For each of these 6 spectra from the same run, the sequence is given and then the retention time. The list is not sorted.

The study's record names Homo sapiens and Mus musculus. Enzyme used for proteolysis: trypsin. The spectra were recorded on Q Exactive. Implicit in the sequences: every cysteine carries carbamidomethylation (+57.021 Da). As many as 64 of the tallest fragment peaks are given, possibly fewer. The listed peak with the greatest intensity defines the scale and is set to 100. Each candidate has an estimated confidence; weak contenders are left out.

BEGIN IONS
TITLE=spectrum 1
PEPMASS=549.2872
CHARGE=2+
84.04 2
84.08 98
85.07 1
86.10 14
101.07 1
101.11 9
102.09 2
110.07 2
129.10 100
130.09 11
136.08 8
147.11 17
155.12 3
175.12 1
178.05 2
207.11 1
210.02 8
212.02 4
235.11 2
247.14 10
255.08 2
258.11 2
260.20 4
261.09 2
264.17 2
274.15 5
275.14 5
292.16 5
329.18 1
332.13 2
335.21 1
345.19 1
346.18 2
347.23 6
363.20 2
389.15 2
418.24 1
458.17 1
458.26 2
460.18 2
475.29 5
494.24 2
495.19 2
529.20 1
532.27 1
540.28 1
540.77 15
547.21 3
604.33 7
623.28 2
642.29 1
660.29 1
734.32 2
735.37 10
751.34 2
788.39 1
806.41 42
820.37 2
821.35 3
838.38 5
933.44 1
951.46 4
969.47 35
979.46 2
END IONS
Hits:
1. KYAMEQSIK (99%)
Peak annotations:
m/z 84.04: Imm-E-H2O
m/z 84.08: Imm-K-NH3
m/z 86.10: Imm-L/I
m/z 101.07: Imm-Q
m/z 101.11: a1+
m/z 129.10: y1-H2O+
m/z 130.09: y1-NH3+
m/z 136.08: Imm-Y
m/z 147.11: y1+
m/z 207.11: internal YA-CO
m/z 235.11: internal YA
m/z 258.11: internal EQ
m/z 260.20: y2+
m/z 261.09: internal ME
m/z 264.17: a2+
m/z 274.15: b2-H2O+
m/z 275.14: b2-NH3+
m/z 292.16: b2+
m/z 329.18: internal QSI
m/z 332.13: internal AME
m/z 335.21: a3+
m/z 345.19: b3-H2O+
m/z 346.18: b3-NH3+
m/z 347.23: y3+
m/z 363.20: b3+
m/z 389.15: internal MEQ
m/z 458.26: y4-NH3+
m/z 460.18: internal AMEQ
m/z 475.29: y4+
m/z 494.24: b4+
m/z 495.19: internal YAME
m/z 540.28: p-H2O++
m/z 540.77: p-NH3++
m/z 604.33: y5+
m/z 734.32: b6-NH3+
m/z 735.37: y6+
m/z 751.34: b6+
m/z 788.39: y7-H2O+
m/z 806.41: y7+
m/z 820.37: b7-H2O+
m/z 821.35: b7-NH3+
m/z 838.38: b7+
m/z 933.44: b8-H2O+
m/z 951.46: b8+
m/z 969.47: y8+
Elution time: 49.9 minutes

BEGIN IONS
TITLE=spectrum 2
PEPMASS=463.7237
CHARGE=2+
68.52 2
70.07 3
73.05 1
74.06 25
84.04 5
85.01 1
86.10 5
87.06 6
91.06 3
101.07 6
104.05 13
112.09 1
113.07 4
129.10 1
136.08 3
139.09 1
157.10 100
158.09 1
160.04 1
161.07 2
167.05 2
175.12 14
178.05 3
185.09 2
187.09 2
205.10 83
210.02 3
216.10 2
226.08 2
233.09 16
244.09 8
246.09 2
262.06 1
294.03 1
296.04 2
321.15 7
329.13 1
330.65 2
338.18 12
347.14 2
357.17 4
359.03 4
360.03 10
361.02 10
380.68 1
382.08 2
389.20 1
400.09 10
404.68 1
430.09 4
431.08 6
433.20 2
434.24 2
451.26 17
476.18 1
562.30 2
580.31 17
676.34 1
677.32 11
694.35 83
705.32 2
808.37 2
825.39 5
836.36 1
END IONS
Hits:
1. TMNEIYR (99%)
Peak annotations:
m/z 74.06: a1+
m/z 84.04: Imm-E-H2O
m/z 86.10: Imm-L/I
m/z 87.06: Imm-N
m/z 104.05: Imm-M
m/z 112.09: Imm-R-NH3
m/z 136.08: Imm-Y
m/z 158.09: y1-NH3+
m/z 175.12: y1+
m/z 205.10: a2+
m/z 216.10: internal NE-CO
m/z 226.08: internal NE-H2O
m/z 233.09: b2+
m/z 244.09: internal NE
m/z 246.09: internal MN
m/z 321.15: y2-NH3+
m/z 329.13: b3-H2O+
m/z 338.18: y2+
m/z 347.14: b3+
m/z 357.17: internal NEI
m/z 404.68: y6-NH3++
m/z 434.24: y3-NH3+
m/z 451.26: y3+
m/z 476.18: b4+
m/z 562.30: y4-H2O+
m/z 580.31: y4+
m/z 676.34: y5-H2O+
m/z 677.32: y5-NH3+
m/z 694.35: y5+
m/z 808.37: y6-NH3+
m/z 825.39: y6+
Elution time: 57.8 minutes

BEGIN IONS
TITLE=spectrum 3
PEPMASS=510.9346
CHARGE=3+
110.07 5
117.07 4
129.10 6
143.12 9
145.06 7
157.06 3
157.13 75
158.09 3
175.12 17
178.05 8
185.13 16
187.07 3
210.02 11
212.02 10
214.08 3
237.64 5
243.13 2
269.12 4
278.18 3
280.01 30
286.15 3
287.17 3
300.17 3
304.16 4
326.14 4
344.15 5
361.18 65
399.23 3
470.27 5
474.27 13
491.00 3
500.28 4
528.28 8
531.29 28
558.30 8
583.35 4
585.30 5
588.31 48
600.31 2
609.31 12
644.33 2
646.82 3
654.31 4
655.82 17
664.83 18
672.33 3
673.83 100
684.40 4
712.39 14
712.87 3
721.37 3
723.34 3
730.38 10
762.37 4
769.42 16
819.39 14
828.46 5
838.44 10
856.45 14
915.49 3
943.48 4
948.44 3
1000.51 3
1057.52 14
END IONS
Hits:
1. AIERLEGSSGGIGER (99%)
Peak annotations:
m/z 117.07: internal GS-CO
m/z 145.06: internal GS
m/z 157.13: a2+
m/z 158.09: y1-NH3+
m/z 175.12: y1+
m/z 185.13: b2+
m/z 187.07: internal EG
m/z 237.64: y4++
m/z 243.13: internal IE
m/z 286.15: y2-H2O+
m/z 304.16: y2+
m/z 344.15: y3-NH3+
m/z 361.18: y3+
m/z 399.23: internal IER
m/z 470.27: b4+
m/z 474.27: y4+
m/z 528.28: internal ERLE
m/z 531.29: y5+
m/z 583.35: b5+
m/z 588.31: y6+
m/z 600.31: y12-H2O++
m/z 609.31: y12++
m/z 664.83: y13-H2O++
m/z 673.83: y13++
m/z 684.40: a6+
m/z 712.39: b6+
m/z 721.37: y14-H2O++
m/z 730.38: y14++
m/z 762.37: y8+
m/z 769.42: b7+
m/z 819.39: y9+
m/z 828.46: a8+
m/z 838.44: b8-H2O+
m/z 856.45: b8+
m/z 915.49: a9+
m/z 943.48: b9+
m/z 948.44: y10+
m/z 1000.51: b10+
m/z 1057.52: b11+
Elution time: 64.0 minutes

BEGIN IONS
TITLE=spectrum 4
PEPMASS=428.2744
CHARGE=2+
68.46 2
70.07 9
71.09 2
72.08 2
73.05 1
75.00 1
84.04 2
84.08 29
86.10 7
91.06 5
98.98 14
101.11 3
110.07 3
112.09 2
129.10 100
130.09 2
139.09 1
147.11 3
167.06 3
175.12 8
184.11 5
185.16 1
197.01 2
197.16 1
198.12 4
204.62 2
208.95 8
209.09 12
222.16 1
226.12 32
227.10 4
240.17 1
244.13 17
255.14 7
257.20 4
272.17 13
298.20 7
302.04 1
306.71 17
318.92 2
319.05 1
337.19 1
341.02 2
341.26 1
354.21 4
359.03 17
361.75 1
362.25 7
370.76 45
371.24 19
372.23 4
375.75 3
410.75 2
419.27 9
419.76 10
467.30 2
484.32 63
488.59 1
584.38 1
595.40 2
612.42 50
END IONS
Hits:
1. KDLKVPR (90%)
Peak annotations:
m/z 70.07: Imm-P
m/z 72.08: Imm-V
m/z 84.08: Imm-K-NH3
m/z 86.10: Imm-L/I
m/z 101.11: a1+
m/z 112.09: Imm-R-NH3
m/z 175.12: y1+
m/z 226.12: b2-H2O+
m/z 227.10: b2-NH3+
m/z 244.13: b2+
m/z 255.14: y2-NH3+
m/z 272.17: y2+
m/z 298.20: y5-NH3++
m/z 306.71: y5++
m/z 341.26: internal LKV
m/z 354.21: y3-NH3+
m/z 371.24: y3+
m/z 419.27: p-H2O++
m/z 419.76: p-NH3++
m/z 467.30: b4-H2O+
m/z 584.38: b5+
m/z 595.40: y5-NH3+
m/z 612.42: y5+
Elution time: 30.6 minutes

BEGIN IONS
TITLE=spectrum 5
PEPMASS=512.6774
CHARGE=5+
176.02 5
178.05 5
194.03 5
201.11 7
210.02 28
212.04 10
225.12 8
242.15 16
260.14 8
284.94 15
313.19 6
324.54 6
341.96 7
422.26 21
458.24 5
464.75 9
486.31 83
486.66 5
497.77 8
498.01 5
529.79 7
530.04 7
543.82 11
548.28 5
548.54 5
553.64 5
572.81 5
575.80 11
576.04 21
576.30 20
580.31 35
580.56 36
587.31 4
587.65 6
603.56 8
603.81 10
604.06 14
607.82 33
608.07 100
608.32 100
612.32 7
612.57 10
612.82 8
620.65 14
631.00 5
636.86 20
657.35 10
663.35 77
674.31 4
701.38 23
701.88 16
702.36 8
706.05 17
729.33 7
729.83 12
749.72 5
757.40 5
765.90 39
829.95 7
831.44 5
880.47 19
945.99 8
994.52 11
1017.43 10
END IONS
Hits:
1. IQAMKPMTKEEWDARQSIIRK (99%)
Peak annotations:
m/z 225.12: b2-NH3+
m/z 242.15: b2+
m/z 313.19: b3+
m/z 324.54: y8+++
m/z 458.24: internal KPMT
m/z 486.31: y8++
m/z 543.82: y9++
m/z 553.64: y13+++
m/z 587.31: y14+++
m/z 587.65: y14+++ M+1
m/z 631.00: y15+++
m/z 636.86: y10++
m/z 663.35: y16+++
m/z 701.38: y11++
m/z 706.05: y17+++
m/z 749.72: y18+++
m/z 765.90: y12++
m/z 829.95: y13++
m/z 880.47: y14++
m/z 945.99: y15++
m/z 994.52: y16++
Elution time: 91.0 minutes

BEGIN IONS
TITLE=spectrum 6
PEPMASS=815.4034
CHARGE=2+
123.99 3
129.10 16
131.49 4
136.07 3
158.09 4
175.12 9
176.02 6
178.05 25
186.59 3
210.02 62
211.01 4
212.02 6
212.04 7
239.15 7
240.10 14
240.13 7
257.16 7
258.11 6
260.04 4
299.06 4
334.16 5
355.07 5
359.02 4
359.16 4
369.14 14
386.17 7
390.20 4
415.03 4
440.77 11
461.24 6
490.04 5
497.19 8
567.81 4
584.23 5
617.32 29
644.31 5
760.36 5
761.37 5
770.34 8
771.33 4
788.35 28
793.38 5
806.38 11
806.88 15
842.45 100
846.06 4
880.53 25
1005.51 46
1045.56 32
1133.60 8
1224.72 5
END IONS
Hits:
1. (-17.03)-QQEQKYPQGVASQR (99%)
Peak annotations:
m/z 136.07: Imm-Y
m/z 158.09: y1-NH3+
m/z 175.12: y1+
m/z 240.10: b2+
m/z 257.16: internal QK
m/z 258.11: internal QE
m/z 369.14: b3+
m/z 386.17: internal QEQ
m/z 390.20: y3+
m/z 461.24: y4+
m/z 497.19: b4+
m/z 617.32: y6+
m/z 760.36: a6+
m/z 770.34: b6-H2O+
m/z 771.33: b6-NH3+
m/z 788.35: b6+
m/z 806.38: p-H2O++
m/z 806.88: p-NH3++
m/z 842.45: y8+
m/z 1005.51: y9+
m/z 1133.60: y10+
Elution time: 54.5 minutes